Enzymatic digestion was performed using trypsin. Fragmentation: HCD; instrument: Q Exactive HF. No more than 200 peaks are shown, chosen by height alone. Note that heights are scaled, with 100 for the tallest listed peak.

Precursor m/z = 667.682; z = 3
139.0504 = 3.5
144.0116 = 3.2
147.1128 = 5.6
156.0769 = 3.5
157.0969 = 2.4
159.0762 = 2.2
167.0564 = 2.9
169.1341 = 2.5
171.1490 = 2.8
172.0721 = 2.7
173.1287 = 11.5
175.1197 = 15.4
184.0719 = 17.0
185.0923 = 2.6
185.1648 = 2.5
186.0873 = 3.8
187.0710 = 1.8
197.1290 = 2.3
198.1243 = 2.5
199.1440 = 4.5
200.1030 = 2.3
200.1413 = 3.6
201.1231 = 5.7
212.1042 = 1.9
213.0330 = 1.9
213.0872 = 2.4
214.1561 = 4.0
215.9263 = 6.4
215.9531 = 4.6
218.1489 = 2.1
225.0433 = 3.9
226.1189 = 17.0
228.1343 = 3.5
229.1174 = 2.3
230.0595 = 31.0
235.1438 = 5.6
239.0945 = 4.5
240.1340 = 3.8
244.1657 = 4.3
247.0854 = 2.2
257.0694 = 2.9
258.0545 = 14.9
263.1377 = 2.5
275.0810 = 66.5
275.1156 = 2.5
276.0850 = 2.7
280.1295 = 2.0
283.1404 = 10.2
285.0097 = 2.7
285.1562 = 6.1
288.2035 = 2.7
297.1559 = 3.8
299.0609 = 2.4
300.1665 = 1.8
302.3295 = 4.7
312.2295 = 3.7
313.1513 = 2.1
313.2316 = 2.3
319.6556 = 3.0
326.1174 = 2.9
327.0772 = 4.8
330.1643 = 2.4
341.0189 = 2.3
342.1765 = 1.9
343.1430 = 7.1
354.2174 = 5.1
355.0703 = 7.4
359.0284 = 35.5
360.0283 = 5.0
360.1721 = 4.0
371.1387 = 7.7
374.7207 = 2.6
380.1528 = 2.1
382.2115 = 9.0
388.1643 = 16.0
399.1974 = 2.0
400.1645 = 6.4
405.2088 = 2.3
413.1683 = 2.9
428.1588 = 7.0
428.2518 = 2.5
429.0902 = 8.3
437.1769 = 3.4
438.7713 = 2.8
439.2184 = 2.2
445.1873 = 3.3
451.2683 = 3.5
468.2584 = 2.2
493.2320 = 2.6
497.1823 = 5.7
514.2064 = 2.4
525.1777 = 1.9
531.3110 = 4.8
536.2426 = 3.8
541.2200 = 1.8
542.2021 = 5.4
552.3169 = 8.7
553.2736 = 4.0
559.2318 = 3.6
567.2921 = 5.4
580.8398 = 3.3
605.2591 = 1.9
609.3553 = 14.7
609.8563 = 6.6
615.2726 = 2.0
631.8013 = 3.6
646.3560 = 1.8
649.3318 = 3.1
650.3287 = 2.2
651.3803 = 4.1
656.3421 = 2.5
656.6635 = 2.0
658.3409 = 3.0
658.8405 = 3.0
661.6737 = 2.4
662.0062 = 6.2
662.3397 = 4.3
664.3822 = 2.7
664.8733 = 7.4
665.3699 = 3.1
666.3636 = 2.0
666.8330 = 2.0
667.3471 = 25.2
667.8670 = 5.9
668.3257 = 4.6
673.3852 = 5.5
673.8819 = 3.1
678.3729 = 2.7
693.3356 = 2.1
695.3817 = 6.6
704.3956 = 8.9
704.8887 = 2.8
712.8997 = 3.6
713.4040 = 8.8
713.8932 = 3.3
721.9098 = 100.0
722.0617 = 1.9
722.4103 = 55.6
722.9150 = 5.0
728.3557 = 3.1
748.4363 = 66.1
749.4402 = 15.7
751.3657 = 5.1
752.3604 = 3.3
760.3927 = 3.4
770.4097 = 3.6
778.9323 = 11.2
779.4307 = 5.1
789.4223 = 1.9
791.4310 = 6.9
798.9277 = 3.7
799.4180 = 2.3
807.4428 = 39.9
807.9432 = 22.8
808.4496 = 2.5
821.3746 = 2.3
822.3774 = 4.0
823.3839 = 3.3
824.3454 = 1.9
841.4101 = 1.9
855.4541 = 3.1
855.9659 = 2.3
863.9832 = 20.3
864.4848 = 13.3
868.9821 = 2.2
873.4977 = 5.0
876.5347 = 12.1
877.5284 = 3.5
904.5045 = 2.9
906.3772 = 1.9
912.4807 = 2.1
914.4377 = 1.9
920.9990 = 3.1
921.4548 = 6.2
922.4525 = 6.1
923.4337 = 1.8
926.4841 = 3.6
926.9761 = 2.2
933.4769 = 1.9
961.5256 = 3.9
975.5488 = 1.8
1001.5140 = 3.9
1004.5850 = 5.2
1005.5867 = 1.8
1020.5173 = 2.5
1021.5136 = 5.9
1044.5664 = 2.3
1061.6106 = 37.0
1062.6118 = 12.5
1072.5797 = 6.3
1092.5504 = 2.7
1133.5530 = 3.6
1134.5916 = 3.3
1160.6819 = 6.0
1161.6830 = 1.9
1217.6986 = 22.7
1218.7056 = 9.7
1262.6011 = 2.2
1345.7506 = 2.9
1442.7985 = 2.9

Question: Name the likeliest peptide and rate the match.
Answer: C[Carbamidomethyl]NLGNPQGVGQKPVTYLR
Chance of being right: 0.99
Other possibilities: -

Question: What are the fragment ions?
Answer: y1 +R at 175.1197; y2 +L at 288.2035; y3 +Y at 451.2683; y4 +T at 552.3169; y5 +V at 651.3803; y6 +P at 748.4363; y6 2+ at 374.7207; y7 +K at 876.5347; y7 2+ at 438.7713; y8 +Q at 1004.5850; y9 +G at 1061.6106; y9 2+ at 531.3110; y10 +V at 1160.6819; y10 2+ at 580.8398; y11 +G at 1217.6986; y11 2+ at 609.3553; y12 +Q at 1345.7506; y12 2+ at 673.3852; y13 +P at 1442.7985; y13 2+ at 721.9098; y14 2+ +N at 778.9323; y15 2+ +G at 807.4428; y16 2+ +L at 863.9832; y17 2+ +N at 920.9990; b2 +C[Carbamidomethyl]N at 275.0810; b3 +L at 388.1643; b4 +G at 445.1873; b5 +N at 559.2318; y12-H2O 2+ at 664.3822; y12-NH3 2+ at 664.8733; y13-H2O 2+ at 712.8997; y13-NH3 2+ at 713.4040; y14-NH3 2+ at 770.4097; y15-NH3 2+ at 798.9277; y17-NH3 2+ at 912.4807; b2-H2O at 257.0694; b2-NH3 at 258.0545; b3-NH3 at 371.1387; b4-NH3 at 428.1588; b5-H2O at 541.2200; b5-NH3 at 542.2021; b8-NH3 at 824.3454; a2 at 247.0854; a3 at 360.1721; parent-H2O 3+ at 661.6737; parent-NH3 3+ at 662.0062; int. GV at 157.0969; int. PV-CO at 169.1341; int. GN at 172.0721; int. VT-CO at 173.1287; int. QG at 186.0873; int. PV at 197.1290; int. PQ-CO at 198.1243; int. NL-CO at 200.1413; int. VT at 201.1231; int. NP at 212.1042; int. PQ at 226.1189; int. NL at 228.1343; int. PQG at 283.1404; int. NLG at 285.1562; int. QGVG at 342.1765; int. LGNP at 382.2115; int. NLGN at 399.1974; int. PQGVGQ at 567.2921; b2 13C at 276.0850; y11 2+ 13C at 609.8563; parent-NH3 3+ 13C at 662.3397; y12-NH3 2+ 13C at 665.3699; y12 2+ 13C at 673.8819; y13 2+ 13C at 722.4103; y13 2+ 13C2 at 722.9150; y6 13C at 749.4402; y14 2+ 13C at 779.4307; y15 2+ 13C at 807.9432; y15 2+ 13C2 at 808.4496; y16 2+ 13C at 864.4848; y8 13C at 1005.5867; y9 13C at 1062.6118; y10 13C at 1161.6830; y11 13C at 1218.7056

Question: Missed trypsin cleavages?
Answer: The peptide contains none.

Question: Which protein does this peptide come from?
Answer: Putative Alanine aminotransferase (QR46_4462, A0A132NNI4), residues 48 to 65.

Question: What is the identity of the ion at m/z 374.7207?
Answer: Identity of m/z 374.7207: y6 2+ - the last 6 residues (PVTYLR), charge 2+.

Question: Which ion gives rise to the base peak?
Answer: At m/z 721.9098: y13 2+, corresponding to the last 13 residues (PQGVGQKPVTYLR), charge 2+.